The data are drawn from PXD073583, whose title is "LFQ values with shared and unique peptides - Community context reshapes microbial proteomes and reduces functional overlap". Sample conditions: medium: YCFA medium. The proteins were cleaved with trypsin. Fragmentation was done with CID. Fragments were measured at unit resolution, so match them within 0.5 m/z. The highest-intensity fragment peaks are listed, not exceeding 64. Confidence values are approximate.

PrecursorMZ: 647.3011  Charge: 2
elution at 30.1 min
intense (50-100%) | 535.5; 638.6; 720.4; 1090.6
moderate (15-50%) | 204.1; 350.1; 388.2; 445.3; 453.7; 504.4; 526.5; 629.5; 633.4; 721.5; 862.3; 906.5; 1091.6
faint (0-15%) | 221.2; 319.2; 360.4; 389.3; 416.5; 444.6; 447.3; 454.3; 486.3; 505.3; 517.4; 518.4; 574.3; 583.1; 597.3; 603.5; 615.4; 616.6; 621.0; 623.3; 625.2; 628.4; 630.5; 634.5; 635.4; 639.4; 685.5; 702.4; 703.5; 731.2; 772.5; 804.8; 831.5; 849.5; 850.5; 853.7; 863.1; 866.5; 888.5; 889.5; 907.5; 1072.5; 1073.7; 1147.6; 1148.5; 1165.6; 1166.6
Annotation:
204.1 y2 +GK
319.2 y3 +D
447.3 y4 +K
504.4 y5 +G
633.4 y6 +E
720.4 y7 +S
849.5 y8 +E
906.5 y9 +G
453.7 y9 2+
535.5 y10 2+ +Y
388.2 b3 +[-17.0265]-QLY
445.3 b4 +G
574.3 b5 +E
1090.6 b10
1147.6 b11 +G
486.3 y5-H2O
615.4 y6-H2O
702.4 y7-H2O
831.5 y8-H2O
888.5 y9-H2O
526.5 y10-H2O 2+
1165.6 y11-NH3
772.5 b7-H2O
1072.5 b10-H2O
360.4 a3
638.6 p-H2O 2+
389.3 b3 iso1
505.3 y5 iso1
616.6 y6-H2O iso1
634.5 y6 iso1
721.5 y7 iso1
850.5 y8 iso1
907.5 y9 iso1
1091.6 b10 iso1
1148.5 b11 iso1
1166.6 y11-NH3 iso1
Top candidate: [-17.0265]-QLYGESEGKDGK - firm
Molecular formula: C55H84N14O22
Calculated mass: 1292.5885 Da
Precursor mass error: -0.6 ppm
Bonds covered: 10 of 11
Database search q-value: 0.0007
Protein match: Glucose-6-phosphate isomerase (pgi, A0AA37I4M7)
Residues: 285-296
Measured neutral mass: 1292.588 Da